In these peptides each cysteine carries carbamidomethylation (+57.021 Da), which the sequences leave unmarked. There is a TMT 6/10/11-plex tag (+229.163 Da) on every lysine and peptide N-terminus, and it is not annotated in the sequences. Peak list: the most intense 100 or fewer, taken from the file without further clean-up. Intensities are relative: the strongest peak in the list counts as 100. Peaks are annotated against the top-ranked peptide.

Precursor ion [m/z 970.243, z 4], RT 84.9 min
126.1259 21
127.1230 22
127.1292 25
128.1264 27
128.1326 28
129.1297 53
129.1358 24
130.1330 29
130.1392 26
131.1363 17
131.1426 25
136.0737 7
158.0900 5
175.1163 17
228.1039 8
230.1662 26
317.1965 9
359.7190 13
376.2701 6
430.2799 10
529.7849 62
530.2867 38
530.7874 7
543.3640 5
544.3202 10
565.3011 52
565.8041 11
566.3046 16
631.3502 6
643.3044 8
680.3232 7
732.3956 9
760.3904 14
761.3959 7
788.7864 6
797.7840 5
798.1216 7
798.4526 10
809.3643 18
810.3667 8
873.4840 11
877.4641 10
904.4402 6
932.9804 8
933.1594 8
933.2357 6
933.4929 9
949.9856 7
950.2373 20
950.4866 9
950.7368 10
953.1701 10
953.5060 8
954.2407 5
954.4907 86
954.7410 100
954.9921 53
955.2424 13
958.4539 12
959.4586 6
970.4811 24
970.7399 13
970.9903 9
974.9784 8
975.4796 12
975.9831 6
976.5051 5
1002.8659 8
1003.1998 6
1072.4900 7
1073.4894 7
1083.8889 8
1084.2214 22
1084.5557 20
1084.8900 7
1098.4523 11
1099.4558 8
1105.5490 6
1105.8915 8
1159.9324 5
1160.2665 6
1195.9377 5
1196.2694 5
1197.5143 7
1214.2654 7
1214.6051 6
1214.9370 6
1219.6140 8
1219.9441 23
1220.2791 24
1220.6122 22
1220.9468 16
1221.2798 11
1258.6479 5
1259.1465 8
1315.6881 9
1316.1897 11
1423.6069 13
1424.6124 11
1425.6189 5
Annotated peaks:
ion	m/z
reporter	129.1297
y4	565.3011
reporter	130.1330
reporter	128.1326
reporter	128.1264
cleaved tag	230.1662
reporter	130.1392
reporter	127.1292
reporter	131.1426
reporter	129.1358
reporter	127.1230
reporter	126.1259
y6	809.3643
reporter	131.1363
y1	175.1163
y4 iso1	566.3046
b5	760.3904
y12	1423.6069
y15^2+ iso1	975.4796
b7-CH4SO	958.4539
y9	1098.4523
y12 iso1	1424.6124
b3	544.3202
b2	430.2799
a5	732.3956
b1	317.1965
y20^2+ iso1	1259.1465
y15^2+	974.9784
y6 iso1	810.3667
y9 iso1	1099.4558
b8-CH4SO	1072.4900
Imm-Y	136.0737
y10	1197.5143
b8-CH4SO iso1	1073.4894
b5 iso1	761.3959
y5	680.3232
b4	631.3502
y15^2+ iso2	975.9831
b7-CH4SO iso1	959.4586
y20^2+	1258.6479
y1-NH3	158.0900
p-CH4SO^4+	954.2407
y12 iso2	1425.6189
Peptide: SLNSEM(ox)DNILANLRLPAKPEVSSDEDVQYR (confident, 99%)
PTMs: oxidation on M6 | Intensity explained: 43% | Backbone bonds with an ion: 14 of 29 | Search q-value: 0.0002 | Source protein: Trifunctional enzyme subunit alpha, mitochondrial (Hadha, Q8BMS1) | Protein's organism: Mus musculus

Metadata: Organism(s): Mus musculus. Experimental condition: run type: fraction series; material: striatum; mixed conditions: vehicle + L-dopa and sitagliptin + L-dopa; fraction: fraction 07. Digestion was done with trypsin. Acquisition: HCD on Orbitrap Exploris 240.